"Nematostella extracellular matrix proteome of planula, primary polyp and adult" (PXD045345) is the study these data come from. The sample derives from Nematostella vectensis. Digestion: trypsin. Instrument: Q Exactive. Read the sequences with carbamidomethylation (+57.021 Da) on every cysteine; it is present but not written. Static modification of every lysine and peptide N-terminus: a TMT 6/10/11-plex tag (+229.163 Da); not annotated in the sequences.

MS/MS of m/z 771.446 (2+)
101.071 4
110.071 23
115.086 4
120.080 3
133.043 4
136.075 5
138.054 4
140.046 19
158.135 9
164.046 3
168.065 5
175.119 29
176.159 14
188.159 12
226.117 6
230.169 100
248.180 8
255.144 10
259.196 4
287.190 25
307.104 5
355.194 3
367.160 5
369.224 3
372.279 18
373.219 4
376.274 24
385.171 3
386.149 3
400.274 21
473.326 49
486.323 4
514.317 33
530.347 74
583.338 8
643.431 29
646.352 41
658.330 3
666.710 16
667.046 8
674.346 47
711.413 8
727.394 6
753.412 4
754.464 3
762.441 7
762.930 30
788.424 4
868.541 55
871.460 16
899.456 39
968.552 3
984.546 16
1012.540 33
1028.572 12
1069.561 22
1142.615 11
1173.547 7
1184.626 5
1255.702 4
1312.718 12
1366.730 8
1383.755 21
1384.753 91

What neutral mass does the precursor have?
Neutral mass = 2 × (m/z − 1.00728) = 1540.877 Da.

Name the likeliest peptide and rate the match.
GLNCPQLGPK [confident]

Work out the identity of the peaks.
Q immonium (101.071), C(cam) immonium (133.043), int PQ (226.117), whole tag (230.169), a1 (259.196), b1 (287.190), a2 (372.279), y1 (376.274), int CPQ (386.149), b2 (400.274), y2 (473.326), a3 (486.323), b3 (514.317), y3 (530.347), y4 (643.431), a4 (646.352), b4 (674.346), y5-NH3 (754.464), prec-H2O(2+) (762.441), prec-NH3(2+) (762.930), y6 (868.541), a6 (871.460), b6 (899.456), a7 (984.546), b7 (1012.540), y7 (1028.572), b8 (1069.561), y8 (1142.615), y9 (1255.702)

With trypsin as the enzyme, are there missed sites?
None.

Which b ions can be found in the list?
b1, b2, b3, b4, b6, b7 and b8.

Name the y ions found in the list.
y1, y2, y3, y4, y6, y7, y8 and y9.